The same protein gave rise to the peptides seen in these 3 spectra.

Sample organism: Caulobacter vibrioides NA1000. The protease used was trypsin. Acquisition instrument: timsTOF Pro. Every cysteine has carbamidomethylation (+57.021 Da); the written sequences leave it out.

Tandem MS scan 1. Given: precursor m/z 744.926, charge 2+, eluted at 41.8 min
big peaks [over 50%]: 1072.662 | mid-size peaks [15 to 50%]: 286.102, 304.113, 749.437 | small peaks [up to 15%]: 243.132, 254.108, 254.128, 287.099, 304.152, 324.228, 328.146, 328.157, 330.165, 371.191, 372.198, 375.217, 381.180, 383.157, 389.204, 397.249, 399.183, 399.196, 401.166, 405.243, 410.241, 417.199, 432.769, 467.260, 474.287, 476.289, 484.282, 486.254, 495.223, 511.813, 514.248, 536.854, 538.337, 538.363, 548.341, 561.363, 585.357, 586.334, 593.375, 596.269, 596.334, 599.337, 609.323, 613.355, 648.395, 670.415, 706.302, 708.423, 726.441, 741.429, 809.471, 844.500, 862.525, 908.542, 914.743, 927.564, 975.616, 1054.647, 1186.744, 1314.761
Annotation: 1072.662 y10; 286.102 b3-H2O; 749.437 y7; 304.113 b3; 975.616 y9; 417.199 b4; 648.395 y6; 862.525 y8; 389.204 a4; 514.248 b5; 330.165 int(SEL); 561.363 y5; 399.183 b4-H2O; 609.323 b6-H2O; 593.375 y11^2; 324.228 int(LPL); 613.355 int(PLITST); 243.132 int(EL); 1054.647 y10-H2O; 486.254 a5; 844.500 y8-H2O; 375.217 y7^2
Putative peptide: SSELPLITSTLTVK (0.99)

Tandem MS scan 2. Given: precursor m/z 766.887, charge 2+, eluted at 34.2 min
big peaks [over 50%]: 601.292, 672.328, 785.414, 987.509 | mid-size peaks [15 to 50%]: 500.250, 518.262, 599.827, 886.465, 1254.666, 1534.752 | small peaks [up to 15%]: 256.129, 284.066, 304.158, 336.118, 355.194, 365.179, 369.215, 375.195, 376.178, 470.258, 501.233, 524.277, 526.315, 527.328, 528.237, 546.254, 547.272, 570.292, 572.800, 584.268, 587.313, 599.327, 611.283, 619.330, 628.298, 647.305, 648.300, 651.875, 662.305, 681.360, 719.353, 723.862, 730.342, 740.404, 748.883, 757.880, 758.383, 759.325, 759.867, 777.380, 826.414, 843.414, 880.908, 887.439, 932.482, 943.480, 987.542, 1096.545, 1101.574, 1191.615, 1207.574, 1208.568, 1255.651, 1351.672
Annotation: 672.328 y6; 987.509 y9; 601.292 y5; 785.414 y7; 886.465 y8; 518.262 a5; 1254.666 y12; 599.827 y11^2+i; 546.254 b5; 369.215 int(GPIT); 599.327 y11^2; 730.342 b7-H2O; 647.305 b6; 758.383 prec-H2O^2+i; 619.330 y12-NH3^2; 375.195 y3; 757.880 prec-H2O^2; 304.158 y2; 336.118 b3; 584.268 y5-NH3; 1351.672 y13-H2O
Putative peptide: YDGPITTLAPEAER (0.90)

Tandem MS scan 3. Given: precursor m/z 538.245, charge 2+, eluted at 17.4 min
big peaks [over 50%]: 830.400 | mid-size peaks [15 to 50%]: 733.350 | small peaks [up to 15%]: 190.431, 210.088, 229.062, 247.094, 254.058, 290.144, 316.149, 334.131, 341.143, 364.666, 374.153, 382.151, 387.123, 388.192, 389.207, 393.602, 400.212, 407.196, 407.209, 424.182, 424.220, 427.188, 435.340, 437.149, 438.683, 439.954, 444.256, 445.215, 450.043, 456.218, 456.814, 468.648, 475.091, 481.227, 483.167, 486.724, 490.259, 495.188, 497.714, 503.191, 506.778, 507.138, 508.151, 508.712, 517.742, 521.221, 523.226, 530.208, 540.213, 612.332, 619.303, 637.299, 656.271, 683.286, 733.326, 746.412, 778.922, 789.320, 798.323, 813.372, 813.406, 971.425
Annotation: 830.400 y7; 733.350 y6; 490.259 y4; 619.303 y5; 481.227 y8^2; 813.372 y7-NH3; 341.143 int(PNE); 229.062 b2-NH3; 290.144 y2; 316.149 int(TVD); 389.207 y3; 407.196 y7-NH3^2
Putative peptide: NMPNETVDR (0.99)

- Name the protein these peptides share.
  Peptidase, M16 family (CCNA_03699, A0A0H3CC94).

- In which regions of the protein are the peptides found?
  NMPNETVDR (101-109), YDGPITTLAPEAER (479-492), SSELPLITSTLTVK (525-538).

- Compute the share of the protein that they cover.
  4% of the sequence (37 out of 948 residues).